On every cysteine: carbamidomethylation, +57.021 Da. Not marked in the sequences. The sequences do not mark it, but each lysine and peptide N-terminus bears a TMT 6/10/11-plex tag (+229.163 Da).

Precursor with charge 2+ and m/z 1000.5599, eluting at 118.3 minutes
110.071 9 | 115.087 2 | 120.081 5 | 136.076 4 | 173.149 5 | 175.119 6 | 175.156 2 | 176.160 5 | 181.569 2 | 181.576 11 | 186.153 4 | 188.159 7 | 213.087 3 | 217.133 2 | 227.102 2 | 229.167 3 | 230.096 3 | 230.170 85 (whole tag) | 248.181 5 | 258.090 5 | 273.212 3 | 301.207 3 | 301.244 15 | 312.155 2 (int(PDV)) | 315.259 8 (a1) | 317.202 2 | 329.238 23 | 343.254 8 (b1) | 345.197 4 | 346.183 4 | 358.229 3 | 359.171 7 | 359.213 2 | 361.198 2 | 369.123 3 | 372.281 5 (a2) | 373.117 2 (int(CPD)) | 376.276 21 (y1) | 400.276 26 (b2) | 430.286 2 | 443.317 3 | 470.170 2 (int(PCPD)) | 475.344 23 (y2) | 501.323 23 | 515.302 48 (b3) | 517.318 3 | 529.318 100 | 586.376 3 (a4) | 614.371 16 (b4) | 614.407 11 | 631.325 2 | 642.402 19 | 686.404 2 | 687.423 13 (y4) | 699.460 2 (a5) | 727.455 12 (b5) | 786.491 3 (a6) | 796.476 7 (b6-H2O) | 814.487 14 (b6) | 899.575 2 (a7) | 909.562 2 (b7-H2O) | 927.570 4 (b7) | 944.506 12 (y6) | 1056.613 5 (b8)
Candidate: LGDVISIQ[Deamidated]PCPDVK
Confidence in the match: confident, 99%
Alternatives: nothing close
PTMs: deamidation on Q8; Elemental formula: C83[13C]8H152N18[15N]2O27S; Mass error: -0.7 ppm; Intensity explained: 51%; Source protein: Transitional endoplasmic reticulum ATPase (Vcp, Q01853); Residues: 96-109; Neutral mass: 1999.105 Da; Order not fixed by the main ion series: P9-C10, P11-D12

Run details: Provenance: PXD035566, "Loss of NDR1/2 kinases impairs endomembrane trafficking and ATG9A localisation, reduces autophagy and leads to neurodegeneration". Material from Mus musculus was analysed. Hippocampus lysis, trypsin digestion, TMT 10-plex labelling, pooling, C18 cleanup, sequential TiO2/Fe-NTA phosphoenrichment (flow-through for total proteome), high-pH reversed-phase fractionation; DDA on Orbitrap Eclipse with HCD MS2 or SPS MS3. The sample: strain: C57BL/6J background; material: hippocampus; time: postnatal day 20; extract: total proteome (phospho-enrichment flow-through), high-pH reversed-phase fraction; tmt mix: 5 control and 5 Ndr1/2 double knockout hippocampi; fraction: high-pH fraction 4. enzyme=trypsin. Acquisition details: instrument Orbitrap Eclipse, fragmentation HCD.